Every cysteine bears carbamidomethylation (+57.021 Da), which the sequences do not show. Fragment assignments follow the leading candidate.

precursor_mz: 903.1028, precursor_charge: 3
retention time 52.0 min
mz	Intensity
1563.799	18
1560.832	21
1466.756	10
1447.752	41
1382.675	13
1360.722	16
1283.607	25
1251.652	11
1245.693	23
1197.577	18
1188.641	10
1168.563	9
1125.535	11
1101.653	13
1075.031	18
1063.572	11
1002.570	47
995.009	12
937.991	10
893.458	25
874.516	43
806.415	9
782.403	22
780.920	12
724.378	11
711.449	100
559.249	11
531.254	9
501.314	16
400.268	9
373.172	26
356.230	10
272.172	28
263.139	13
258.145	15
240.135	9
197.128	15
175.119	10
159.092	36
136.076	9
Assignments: 711.449 y6+ | 1002.570 y8+ | 874.516 y7+ | 1447.752 y13+ | 159.092 imm. W | 272.172 y2+ | 373.172 b4+ | 893.458 y16-H2O++ | 1245.693 y11+ | 1560.832 y14+ | 1075.031 y19++ | 1360.722 y12+ | 501.314 y4+ | 258.145 b3+ | 1101.653 y9+ | 995.009 y18++ | 780.920 y14++ | 724.378 y13++ | 559.249 b5+ | 356.230 y6++ | 937.991 y17++ | 175.119 y1+ | 531.254 a5+ | 400.268 y3+ | 240.135 b3-H2O+ | 136.076 imm. Y
Top hit: SGLDWCNAGWLSDGSVQYPITKPR, almost certain, 99%
Formula: C120H179N33O37S; Precursor error: +0.2 ppm; Bond coverage: 17 of 23; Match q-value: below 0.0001; Source protein: Hyaluronan and proteoglycan link protein 1 (HAPLN1, P55252); Position in protein: 200-223; Species: Bos taurus
Likely co-fragmented peptide: AAVPSGASTGIYEALELR/2 at m/z 902.98, with 1063.572 y9+ | 1251.652 y11+ | 1466.756 y14+ | 1563.799 y15+

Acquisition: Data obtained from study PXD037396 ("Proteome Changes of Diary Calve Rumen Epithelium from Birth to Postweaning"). This one is from Bos taurus. Recorded for this sample: strain: Holstein; material: rumen epithelium. Proteins were subjected to digestion with trypsin. Precursors were fragmented using HCD; instrument: Q Exactive HF.